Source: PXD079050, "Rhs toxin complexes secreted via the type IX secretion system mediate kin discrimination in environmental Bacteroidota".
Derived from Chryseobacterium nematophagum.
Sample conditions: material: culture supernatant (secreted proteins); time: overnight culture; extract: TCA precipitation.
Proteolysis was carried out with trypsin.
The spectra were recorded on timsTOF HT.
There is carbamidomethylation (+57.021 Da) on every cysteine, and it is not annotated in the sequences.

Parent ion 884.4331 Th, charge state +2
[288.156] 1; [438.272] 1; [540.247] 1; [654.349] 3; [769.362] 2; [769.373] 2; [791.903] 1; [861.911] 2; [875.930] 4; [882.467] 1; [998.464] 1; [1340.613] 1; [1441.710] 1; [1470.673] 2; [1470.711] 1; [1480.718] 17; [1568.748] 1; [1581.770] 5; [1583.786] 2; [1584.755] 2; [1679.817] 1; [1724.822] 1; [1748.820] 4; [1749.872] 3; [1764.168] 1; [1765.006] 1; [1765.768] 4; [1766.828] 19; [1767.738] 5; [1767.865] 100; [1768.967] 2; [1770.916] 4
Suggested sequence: SVTPTGCSAKDITQFR
P(correct): 0.60
Alternatives: something else (0.40)
Measured neutral mass: 1766.852 Da
Annotation: y13 1480.72; y14 1581.77; b3 288.16; precursor-NH3^2 875.93; precursor 1767.87